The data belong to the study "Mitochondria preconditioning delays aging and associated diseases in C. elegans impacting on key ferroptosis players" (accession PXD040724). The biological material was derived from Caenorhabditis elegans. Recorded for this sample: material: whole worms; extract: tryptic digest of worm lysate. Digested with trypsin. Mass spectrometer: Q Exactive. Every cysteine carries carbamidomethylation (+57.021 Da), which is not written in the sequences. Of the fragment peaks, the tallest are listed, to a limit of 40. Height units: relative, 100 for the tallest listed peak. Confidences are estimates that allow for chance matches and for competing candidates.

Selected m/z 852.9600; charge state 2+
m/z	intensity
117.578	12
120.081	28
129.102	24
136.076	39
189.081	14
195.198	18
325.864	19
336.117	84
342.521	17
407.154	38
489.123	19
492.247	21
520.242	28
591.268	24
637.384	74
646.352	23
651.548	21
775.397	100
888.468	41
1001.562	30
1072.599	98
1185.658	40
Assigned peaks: y6 at 646.35; y7 at 775.40; y8 at 888.47; y9 at 1001.56; y10 at 1072.60; b3 at 336.12; b4 at 407.15; b5 at 520.24; a5 at 492.25; immonium Y at 136.08
Top candidate: DGYALIALLEALTGER
Match probability: 0.99
Not ruled out: none found
Error: -2.3 ppm | Matched intensity: 62% | Bond coverage: 8 of 15 | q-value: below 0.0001